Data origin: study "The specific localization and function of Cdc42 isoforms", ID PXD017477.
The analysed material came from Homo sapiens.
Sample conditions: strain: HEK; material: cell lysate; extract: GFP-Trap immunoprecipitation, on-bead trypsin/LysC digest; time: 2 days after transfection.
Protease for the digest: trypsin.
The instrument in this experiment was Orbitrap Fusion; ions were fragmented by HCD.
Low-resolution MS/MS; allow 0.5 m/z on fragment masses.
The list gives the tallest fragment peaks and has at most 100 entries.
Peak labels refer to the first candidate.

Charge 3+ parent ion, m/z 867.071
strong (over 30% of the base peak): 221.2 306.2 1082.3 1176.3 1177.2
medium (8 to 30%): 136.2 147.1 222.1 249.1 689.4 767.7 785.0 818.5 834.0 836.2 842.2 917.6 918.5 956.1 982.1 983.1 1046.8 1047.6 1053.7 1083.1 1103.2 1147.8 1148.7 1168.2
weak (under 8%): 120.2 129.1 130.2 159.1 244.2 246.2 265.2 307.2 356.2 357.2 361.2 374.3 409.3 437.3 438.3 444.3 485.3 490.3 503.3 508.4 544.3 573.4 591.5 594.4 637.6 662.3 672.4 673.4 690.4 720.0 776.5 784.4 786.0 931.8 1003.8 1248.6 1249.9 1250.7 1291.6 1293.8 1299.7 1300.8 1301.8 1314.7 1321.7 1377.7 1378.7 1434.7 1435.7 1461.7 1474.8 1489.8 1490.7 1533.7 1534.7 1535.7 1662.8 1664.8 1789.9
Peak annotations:
147.1 → y1 +K
246.2 → y2 +V
374.3 → y3 +Q
503.3 → y4 +E
689.4 → y5 +W
818.5 → y6 +E
1248.6 → y10
1377.7 → y11 +E
1533.7 → y12 +R
767.7 → y12²⁺
836.2 → y13²⁺ +H
982.1 → y15²⁺ +EY
1046.8 → y16²⁺ +E
1082.3 → y17²⁺ +A
1147.8 → y18²⁺ +M
1176.3 → y19²⁺ +G
1249.9 → y20²⁺ +F
249.1 → b2 +TF
306.2 → b3 +G
437.3 → b4 +M
508.4 → b5 +A
720.0 → b12²⁺
842.2 → b14²⁺ +ML
956.1 → b16²⁺ +VE
129.1 → y1-H2O
356.2 → y3-H2O
357.2 → y3-NH3
485.3 → y4-H2O
672.4 → y5-NH3
490.3 → b5-H2O
776.5 → b13-H2O²⁺
221.2 → a2
409.3 → a4
917.6 → y7 or y14²⁺
120.2 → Imm-F
136.2 → Imm-Y
159.1 → Imm-W
690.4 → y5 iso1
1378.7 → y11 iso1
1534.7 → y12 iso1
Putative peptide: TFGMAEEYHRESMLVEWEQVK (confident)
Share of listed intensity explained: 65%
Bond coverage: 18 of 20
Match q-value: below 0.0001
Taxon: Homo sapiens
Measured neutral mass: 2598.191 Da
Residues whose order the peaks leave open: E7-Y8, M13-L14